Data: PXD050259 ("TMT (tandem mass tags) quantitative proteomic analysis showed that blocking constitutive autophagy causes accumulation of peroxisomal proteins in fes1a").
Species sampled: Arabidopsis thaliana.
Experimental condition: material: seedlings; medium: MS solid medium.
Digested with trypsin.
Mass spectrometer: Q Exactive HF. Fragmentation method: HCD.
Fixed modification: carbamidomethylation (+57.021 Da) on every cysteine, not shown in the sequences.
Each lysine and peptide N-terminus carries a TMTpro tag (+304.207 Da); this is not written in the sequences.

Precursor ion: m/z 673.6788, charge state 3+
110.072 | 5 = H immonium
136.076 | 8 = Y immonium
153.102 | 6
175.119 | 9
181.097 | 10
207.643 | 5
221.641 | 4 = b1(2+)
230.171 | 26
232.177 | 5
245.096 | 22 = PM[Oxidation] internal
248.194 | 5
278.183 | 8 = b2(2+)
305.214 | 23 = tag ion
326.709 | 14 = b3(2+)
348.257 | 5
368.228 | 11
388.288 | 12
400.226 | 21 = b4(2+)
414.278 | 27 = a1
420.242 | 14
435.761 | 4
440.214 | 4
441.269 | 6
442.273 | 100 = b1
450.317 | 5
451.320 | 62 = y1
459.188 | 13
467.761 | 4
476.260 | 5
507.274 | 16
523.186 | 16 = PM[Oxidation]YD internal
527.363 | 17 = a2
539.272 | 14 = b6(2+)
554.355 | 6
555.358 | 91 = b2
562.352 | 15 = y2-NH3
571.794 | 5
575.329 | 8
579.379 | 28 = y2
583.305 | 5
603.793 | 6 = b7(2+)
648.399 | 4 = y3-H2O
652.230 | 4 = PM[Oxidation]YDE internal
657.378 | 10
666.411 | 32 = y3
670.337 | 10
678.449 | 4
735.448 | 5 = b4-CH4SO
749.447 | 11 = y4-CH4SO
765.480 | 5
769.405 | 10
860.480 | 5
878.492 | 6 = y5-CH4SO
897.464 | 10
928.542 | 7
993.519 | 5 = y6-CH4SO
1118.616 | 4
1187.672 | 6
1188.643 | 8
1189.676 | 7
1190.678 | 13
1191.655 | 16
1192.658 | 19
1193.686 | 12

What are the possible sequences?
HLPM[Oxidation]YDEM[Oxidation]SQK
Est. probability: 99%
Lower-ranked matches: none close

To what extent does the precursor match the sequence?
Referenced to the computed m/z of 673.6772, the error is +2.3 ppm.

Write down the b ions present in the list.
b1, b2, b3, b4, b6 and b7.

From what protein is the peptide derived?
Adenosine kinase 1 (ADK1, Q9SF85), residues 46 to 56 (not unique: other genes encoding it, 1).